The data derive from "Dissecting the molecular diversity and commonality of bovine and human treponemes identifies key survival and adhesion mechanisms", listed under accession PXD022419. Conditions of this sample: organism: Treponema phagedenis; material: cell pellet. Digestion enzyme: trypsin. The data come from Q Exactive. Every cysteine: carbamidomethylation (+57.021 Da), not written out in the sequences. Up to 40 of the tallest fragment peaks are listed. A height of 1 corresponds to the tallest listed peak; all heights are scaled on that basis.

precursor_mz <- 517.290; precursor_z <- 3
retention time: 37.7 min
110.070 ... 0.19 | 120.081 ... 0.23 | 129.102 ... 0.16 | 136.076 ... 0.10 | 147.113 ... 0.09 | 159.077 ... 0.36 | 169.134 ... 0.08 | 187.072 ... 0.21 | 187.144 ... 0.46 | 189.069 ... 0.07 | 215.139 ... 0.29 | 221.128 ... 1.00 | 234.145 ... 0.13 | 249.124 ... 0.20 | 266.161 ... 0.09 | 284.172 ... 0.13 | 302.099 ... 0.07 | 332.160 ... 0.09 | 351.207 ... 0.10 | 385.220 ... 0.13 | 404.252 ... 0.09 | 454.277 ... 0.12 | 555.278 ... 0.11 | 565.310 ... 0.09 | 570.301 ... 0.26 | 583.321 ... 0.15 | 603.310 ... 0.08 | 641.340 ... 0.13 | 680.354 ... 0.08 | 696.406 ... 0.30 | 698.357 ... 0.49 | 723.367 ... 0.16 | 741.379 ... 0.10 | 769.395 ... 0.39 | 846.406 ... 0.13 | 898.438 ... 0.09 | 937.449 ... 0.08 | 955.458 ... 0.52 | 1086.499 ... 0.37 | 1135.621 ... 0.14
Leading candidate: EIDKSPAILEGIHK, 90%
Modified residues: none
Elemental formula: C69H116N18O22
Theoretical neutral mass: 1548.8512 Da
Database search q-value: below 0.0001
Measured neutral mass: 1548.848 Da
Assigned peaks:
110.070 ... 0.19 <imm. H> | 120.081 ... 0.23 <?> | 129.102 ... 0.16 <y1-H2O> | 136.076 ... 0.10 <?> | 147.113 ... 0.09 <y1> | 159.077 ... 0.36 <?> | 169.134 ... 0.08 <?> | 187.072 ... 0.21 <?> | 187.144 ... 0.46 <?> | 189.069 ... 0.07 <?> | 215.139 ... 0.29 <a2> | 221.128 ... 1.00 <?> | 234.145 ... 0.13 <?> | 249.124 ... 0.20 <?> | 266.161 ... 0.09 <y2-H2O> | 284.172 ... 0.13 <y2> | 302.099 ... 0.07 <?> | 332.160 ... 0.09 <?> | 351.207 ... 0.10 <?> | 385.220 ... 0.13 <?> | 404.252 ... 0.09 <?> | 454.277 ... 0.12 <y4> | 555.278 ... 0.11 <b5-H2O> | 565.310 ... 0.09 <y5-H2O> | 570.301 ... 0.26 <?> | 583.321 ... 0.15 <y5> | 603.310 ... 0.08 <?> | 641.340 ... 0.13 <?> | 680.354 ... 0.08 <?> | 696.406 ... 0.30 <y6> | 698.357 ... 0.49 <?> | 723.367 ... 0.16 <b7-H2O> | 741.379 ... 0.10 <b7> | 769.395 ... 0.39 <?> | 846.406 ... 0.13 <?> | 898.438 ... 0.09 <?> | 937.449 ... 0.08 <?> | 955.458 ... 0.52 <?> | 1086.499 ... 0.37 <?> | 1135.621 ... 0.14 <?>
Probably co-isolated: TFTLMGEAGAGQHTK, 3+, precursor 516.92. Ions: b2 249.124, y3 385.220, y5 570.301, y6 641.340, y7 698.357, y8 769.395, y9 898.438, y10 955.458, y11 1086.499